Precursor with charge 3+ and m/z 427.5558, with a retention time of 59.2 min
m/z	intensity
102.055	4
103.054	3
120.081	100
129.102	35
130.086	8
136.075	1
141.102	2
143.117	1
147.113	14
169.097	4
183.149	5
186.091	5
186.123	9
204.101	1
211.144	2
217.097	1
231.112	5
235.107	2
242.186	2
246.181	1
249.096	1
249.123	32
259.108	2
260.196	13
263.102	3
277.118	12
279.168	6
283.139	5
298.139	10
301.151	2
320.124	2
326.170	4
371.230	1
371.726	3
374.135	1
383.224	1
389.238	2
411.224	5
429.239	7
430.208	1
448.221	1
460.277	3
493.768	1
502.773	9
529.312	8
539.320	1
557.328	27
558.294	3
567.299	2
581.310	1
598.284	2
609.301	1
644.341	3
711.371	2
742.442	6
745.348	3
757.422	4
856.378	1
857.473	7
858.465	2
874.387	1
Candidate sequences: {"FEFN(deam)GKPAELK": "secure"}
Cleavages seen: 9 of 10
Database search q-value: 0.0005
Residues the ladder does not order: G5-K6
Assigned peaks: 147.113 (y1), 260.196 (y2), 389.238 (y3), 460.277 (y4), 557.328 (y5), 279.168 (y5^2+), 742.442 (y7), 371.726 (y7^2+), 857.473 (y8), 429.239 (y8^2+), 502.773 (y9^2+), 567.299 (y10^2+), 277.118 (b2), 129.102 (y1-H2O), 130.086 (y1-NH3), 242.186 (y2-H2O), 371.230 (y3-H2O), 539.320 (y5-H2O), 493.768 (y9-H2O^2+), 558.294 (y10-H2O^2+), 259.108 (b2-H2O), 249.123 (a2), 141.102 (int. PA-CO), 169.097 (int. PA), 186.123 (int. GK), 235.107 (int. FN(deam)-CO), 263.102 (int. FN(deam)), 298.139 (int. PAE), 301.151 (int. N(deam)GK), 320.124 (int. FN(deam)G), 411.224 (int. PAEL), 448.221 (int. FN(deam)GK), 102.055 (Imm-E), 120.081 (Imm-F)

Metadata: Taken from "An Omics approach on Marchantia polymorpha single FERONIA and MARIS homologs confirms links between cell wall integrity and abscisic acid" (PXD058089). Sample organism: Marchantia polymorpha. Conditions of this sample: run type: fraction series; material: thallus with rhizoids; pooled conditions: Tak-1, Tak-2, Mpfer-1, Mpmri-1; extract: strong cation exchange fractionation; fraction: SCX fraction 8. Proteins were proteolysed with trypsin. MS/MS on Q Exactive Plus, fragmentation by HCD.